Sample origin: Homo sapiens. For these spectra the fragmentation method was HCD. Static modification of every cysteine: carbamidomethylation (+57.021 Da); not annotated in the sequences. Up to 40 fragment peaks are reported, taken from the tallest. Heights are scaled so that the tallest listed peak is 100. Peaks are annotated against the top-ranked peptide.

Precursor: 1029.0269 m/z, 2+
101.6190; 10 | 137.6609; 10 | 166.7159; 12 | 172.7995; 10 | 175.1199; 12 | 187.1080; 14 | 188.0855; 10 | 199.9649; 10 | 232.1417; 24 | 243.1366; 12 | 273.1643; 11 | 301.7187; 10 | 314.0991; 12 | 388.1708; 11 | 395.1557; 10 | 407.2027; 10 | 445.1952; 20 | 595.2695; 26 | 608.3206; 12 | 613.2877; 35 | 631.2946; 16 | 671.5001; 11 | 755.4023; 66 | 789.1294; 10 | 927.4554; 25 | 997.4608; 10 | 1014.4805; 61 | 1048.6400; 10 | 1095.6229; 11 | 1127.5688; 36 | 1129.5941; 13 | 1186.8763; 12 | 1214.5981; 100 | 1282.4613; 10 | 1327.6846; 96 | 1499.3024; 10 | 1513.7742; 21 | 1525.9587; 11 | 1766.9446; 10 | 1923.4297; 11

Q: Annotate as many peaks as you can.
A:
175.1199 → y(1)
187.1080 → b(2)
232.1417 → y(2)
243.1366 → IE internal
445.1952 → SIED internal
613.2877 → b(6)-H2O
631.2946 → b(6)
755.4023 → y(6)
927.4554 → y(8)
997.4608 → y(9)-NH3
1014.4805 → y(9)
1127.5688 → y(10)
1214.5981 → y(11)
1327.6846 → y(12)
1513.7742 → y(14)

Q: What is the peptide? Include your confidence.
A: VSIEDSVISLSGDHCIIGR - 0.99